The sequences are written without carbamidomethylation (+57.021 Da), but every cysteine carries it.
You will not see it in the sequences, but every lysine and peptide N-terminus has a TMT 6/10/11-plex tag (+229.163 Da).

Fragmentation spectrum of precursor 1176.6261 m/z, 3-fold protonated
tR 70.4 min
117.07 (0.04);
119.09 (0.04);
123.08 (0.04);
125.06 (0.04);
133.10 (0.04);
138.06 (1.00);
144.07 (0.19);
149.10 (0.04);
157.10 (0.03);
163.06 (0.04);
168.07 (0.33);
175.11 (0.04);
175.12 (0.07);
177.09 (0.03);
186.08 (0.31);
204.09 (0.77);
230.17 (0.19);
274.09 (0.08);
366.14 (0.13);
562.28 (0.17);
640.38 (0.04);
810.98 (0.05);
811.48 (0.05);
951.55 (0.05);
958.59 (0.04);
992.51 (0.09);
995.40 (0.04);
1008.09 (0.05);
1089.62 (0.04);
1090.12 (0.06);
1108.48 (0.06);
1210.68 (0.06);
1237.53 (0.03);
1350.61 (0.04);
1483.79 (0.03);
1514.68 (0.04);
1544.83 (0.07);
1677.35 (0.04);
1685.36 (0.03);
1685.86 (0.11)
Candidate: GWKQWVEGDKLYLELTCGDQVCR, fairly confident
Mods: only the fixed ones
Calculated monoisotopic mass: 3526.8310 Da
Matched intensity: 24%
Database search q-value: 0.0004
Protein's organism: Mus musculus
Observed mass: 3526.856 Da
Residues the ladder does not order: G1-Q4, W5-D9, T16-D19, Q20-C22
Labelled peaks:
  175.12 y1
  562.28 y4
  995.40 y8
  1108.48 y9
  1237.53 y10
  1350.61 y11
  992.51 y14^2+
  958.59 b4
  1544.83 b9
  951.55 b10^2+
  1008.09 b11^2+
  1089.62 b12^2+
  1210.68 b14^2+
  1483.79 b19^2+
  1677.35 b22^2+
  230.17 intact tag
  1090.12 b12^2+ 13C

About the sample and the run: Taxon: Mus musculus. Experimental condition: strain: C57BL/6N; material: small intestine; extract: glycopeptide enriched (ZIC-HILIC); sex: 5 male and 5 female mice plus pooled reference in one TMT set. Proteins were digested with trypsin. Spectra were recorded on Orbitrap Exploris 240 using HCD fragmentation.